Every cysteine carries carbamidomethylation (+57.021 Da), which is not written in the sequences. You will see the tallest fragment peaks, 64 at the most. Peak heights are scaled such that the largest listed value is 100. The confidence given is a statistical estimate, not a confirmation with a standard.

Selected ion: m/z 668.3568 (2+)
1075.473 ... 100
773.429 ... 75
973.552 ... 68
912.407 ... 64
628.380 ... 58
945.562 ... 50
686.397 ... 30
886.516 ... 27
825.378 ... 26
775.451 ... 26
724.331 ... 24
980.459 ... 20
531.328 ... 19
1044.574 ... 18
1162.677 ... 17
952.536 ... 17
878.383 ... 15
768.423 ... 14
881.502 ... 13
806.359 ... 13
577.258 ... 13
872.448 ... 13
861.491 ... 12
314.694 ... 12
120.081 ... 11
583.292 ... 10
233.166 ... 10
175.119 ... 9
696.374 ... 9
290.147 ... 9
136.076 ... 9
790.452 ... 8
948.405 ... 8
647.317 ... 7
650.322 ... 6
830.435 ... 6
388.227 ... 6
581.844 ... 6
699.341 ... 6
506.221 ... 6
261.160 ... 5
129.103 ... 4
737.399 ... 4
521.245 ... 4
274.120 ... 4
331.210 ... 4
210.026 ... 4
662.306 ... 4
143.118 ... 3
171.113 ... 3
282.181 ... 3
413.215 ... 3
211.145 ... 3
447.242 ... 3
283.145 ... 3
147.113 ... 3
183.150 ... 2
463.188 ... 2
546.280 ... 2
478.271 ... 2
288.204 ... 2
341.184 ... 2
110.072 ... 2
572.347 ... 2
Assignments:
m/z 120.081: immonium F
m/z 175.119: y1
m/z 274.120: b3-H2O
m/z 331.210: y3
m/z 478.271: y11-H2O(2+)
m/z 572.347: y6
m/z 650.322: b7
m/z 686.397: y8
m/z 773.429: y9
m/z 886.516: y10
m/z 973.552: y11
m/z 1044.574: y12
Top hit: GSFASLSGGGLAVGR - 99%
PTMs: none
Elemental formula: C57H94N18O19
Calculated mass: 1334.6943 Da
Mass error: +3.6 ppm
Cleavages seen: 8 of 14
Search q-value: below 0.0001
Protein: Replication factor-a protein 1 (Rpa1) subfamily protein (BN1205_061220, V4Z6E7)
Residues: 705-719
Likely also present: LFYSTFATDDR/2 at m/z 668.32, with b2 261.160, y2 290.147, y4 506.221, y5 577.258, y6 724.331, y7 825.378, y8 912.407, y9 1075.473

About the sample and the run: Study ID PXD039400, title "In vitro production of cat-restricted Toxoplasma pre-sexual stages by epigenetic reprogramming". Species listed for the study: Homo sapiens and Toxoplasma gondii RH. The sample: strain: RH AP2XII-1 mAID / AP2XI-2 mAID; material: infected human foreskin fibroblast cells; genotype: AP2XII-1 and AP2XI-2 conditional double knockdown (auxin-inducible degron); treatment: indole-3-acetic acid (AP2 depletion); time: 48 h; medium: DMEM with 10% fetal bovine serum. The digestion used trypsin. The instrument used was Q Exactive HF.